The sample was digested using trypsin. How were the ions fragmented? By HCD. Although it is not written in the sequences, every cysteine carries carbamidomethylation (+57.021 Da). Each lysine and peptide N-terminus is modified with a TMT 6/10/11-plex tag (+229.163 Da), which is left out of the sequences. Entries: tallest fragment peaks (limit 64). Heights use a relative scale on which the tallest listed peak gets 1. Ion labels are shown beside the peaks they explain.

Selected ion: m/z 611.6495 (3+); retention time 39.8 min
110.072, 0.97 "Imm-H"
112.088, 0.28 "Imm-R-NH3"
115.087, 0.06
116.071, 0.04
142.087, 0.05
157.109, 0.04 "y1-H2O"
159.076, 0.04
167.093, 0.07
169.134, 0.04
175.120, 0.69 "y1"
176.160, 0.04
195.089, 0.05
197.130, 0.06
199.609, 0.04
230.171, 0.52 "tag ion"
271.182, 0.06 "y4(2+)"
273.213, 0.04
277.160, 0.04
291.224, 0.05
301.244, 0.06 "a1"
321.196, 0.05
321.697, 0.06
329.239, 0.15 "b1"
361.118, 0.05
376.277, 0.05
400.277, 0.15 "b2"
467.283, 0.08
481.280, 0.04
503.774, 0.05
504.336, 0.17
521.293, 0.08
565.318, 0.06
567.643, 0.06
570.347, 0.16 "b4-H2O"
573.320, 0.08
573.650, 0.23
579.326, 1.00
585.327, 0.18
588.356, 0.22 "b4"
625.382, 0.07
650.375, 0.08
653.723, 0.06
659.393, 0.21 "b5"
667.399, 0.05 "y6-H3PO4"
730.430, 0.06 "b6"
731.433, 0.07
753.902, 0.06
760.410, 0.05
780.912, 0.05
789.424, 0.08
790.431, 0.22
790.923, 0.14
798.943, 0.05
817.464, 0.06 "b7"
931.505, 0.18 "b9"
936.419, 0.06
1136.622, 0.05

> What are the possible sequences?
1) VATSAASGGHGS(+79.97)PLRR - firm